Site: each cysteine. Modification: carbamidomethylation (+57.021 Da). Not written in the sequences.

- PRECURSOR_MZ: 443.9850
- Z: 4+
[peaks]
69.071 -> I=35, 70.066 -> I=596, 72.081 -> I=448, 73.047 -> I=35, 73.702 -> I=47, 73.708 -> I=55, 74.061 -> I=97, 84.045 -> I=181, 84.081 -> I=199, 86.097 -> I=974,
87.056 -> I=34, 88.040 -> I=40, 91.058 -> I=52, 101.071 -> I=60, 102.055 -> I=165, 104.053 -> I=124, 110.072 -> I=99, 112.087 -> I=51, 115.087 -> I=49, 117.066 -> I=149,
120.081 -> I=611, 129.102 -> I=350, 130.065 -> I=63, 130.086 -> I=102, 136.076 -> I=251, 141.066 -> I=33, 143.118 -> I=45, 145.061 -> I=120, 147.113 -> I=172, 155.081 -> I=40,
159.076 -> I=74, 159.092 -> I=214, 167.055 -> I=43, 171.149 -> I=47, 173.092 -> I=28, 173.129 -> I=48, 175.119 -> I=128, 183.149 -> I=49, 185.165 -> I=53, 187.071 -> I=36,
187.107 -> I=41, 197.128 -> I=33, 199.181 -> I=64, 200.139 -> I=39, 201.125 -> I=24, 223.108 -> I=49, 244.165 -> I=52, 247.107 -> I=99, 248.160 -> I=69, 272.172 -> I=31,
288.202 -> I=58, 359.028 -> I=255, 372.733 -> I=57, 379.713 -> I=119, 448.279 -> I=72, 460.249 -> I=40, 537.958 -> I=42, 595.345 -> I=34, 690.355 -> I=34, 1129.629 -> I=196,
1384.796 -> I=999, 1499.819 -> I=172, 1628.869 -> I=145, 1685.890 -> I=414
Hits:
1. SGEDVRPIFWASRPR 0.98
Modified residues: none
Elemental formula: C79H121N25O22
Share of listed intensity explained: 64%
Backbone bonds with an ion: 8 of 14
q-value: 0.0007
Protein: MTHFR SAM-binding regulatory domain-containing protein (NEMVEDRAFT_v1g166823, A7S5W8)
Position in protein: 332-346
Precursor neutral mass: 1771.911 Da
Order not fixed by the main ion series: V5-R6, P7-I8, F9-R13
Matched peaks: [(175.12, "y1"), (272.17, "y2"), (460.25, "y7^2+"), (1129.63, "y9"), (1384.80, "y11"), (1499.82, "y12"), (1628.87, "y13"), (1685.89, "y14"), (145.06, "b2"), (117.07, "a2"), (141.07, "int. AS-18"), (159.08, "int. AS"), (187.07, "int. GE"), (70.07, "imm. P"), (72.08, "imm. V"), (84.05, "imm. E-18"), (86.10, "imm. L/I"), (88.04, "imm. D"), (102.06, "imm. E"), (112.09, "imm. R-17"), (120.08, "imm. F"), (159.09, "imm. W")]

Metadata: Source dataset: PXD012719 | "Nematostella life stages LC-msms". The sample originates from Nematostella vectensis. The proteins had been digested by trypsin. Instrument used: Q Exactive. Peaks come from MaxQuant's processed lists, in which most multiply charged fragments are given as 1+.